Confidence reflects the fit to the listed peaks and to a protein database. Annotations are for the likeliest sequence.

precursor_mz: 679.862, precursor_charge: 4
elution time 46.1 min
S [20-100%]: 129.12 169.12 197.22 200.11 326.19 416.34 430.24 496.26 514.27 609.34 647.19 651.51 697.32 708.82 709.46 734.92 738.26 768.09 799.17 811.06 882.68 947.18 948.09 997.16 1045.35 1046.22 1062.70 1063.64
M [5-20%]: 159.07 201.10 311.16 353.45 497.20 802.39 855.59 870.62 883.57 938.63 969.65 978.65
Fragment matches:
* 697.32 = y19+++
* 1045.35 = y19++
* 947.18 = y17++
* 882.68 = y16++
* 430.24 = y4
* 129.12 = y1-H2O or b3++
* 609.34 = b7-H2O
* 496.26 = b6-H2O
* 734.92 = y20+++
* 514.27 = b6
* 200.11 = b2
* 969.65 = y9
* 311.16 = b4-NH3
* 870.62 = y8
Rank 1: QAGASVLPVETEAQEHVVAQKLPGEK selected as M+1
Confidence: about even, 60%
Close rivals: QAGASVLPVETEAQ[Deamidated]EHVVAQKLPGEK (less likely, 25%); something unlisted (less likely, 15%)
The 1 Da shift has two readings: isotope or deamidation.
Taxon: Mus musculus

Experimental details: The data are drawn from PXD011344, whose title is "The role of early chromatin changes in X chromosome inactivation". Origin (species): Mus musculus. Conditions of this sample: strain: TX1072 female embryonic stem cell line or derived clone; material: embryonic stem cell nuclear extract; extract: anti-FLAG immunoprecipitation, on-bead digest. The sample was digested using trypsin. The spectra come from Orbitrap Fusion, and fragmentation was by HCD. Fragment masses are of low resolution, good to about 0.5 m/z.